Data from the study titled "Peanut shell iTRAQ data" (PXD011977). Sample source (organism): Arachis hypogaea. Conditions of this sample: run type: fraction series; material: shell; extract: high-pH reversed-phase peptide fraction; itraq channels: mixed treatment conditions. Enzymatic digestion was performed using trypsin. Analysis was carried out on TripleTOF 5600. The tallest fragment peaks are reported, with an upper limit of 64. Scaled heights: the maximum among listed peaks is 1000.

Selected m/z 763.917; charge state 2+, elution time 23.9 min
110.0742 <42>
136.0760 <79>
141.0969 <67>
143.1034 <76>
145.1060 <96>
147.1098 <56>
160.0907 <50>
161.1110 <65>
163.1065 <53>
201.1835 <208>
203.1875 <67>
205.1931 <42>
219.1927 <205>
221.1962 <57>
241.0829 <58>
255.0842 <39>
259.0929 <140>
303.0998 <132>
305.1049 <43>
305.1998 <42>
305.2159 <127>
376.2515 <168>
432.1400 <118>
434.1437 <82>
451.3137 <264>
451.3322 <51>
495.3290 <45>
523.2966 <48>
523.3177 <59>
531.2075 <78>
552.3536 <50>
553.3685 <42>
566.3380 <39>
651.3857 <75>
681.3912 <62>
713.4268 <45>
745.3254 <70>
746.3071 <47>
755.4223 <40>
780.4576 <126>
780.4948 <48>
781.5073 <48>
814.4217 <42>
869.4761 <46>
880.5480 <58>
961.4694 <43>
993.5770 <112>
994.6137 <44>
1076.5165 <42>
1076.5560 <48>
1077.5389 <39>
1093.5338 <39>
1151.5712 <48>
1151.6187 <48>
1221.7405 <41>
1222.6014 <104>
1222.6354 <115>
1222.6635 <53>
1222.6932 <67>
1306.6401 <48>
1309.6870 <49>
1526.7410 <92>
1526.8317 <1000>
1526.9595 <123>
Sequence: [iTRAQ8plex]-AFQYFDK[iTRAQ8plex] (99%)
Modified residues: an iTRAQ 8-plex tag on the N-terminus and an iTRAQ 8-plex tag on K7
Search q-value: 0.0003
Neutral mass: 1525.819 Da
Peak labels: y1 = 451.3137 | y2 = 566.3380 | y3 = 713.4268 | y6 = 1151.6187 | b1 = 376.2515 | b2 = 523.3177 | b3 = 651.3857 | b6 = 1076.5165 | a2 = 495.3290 | precursor-NH3²⁺ = 755.4223 | immonium Y = 136.0760 | tag ion = 305.2159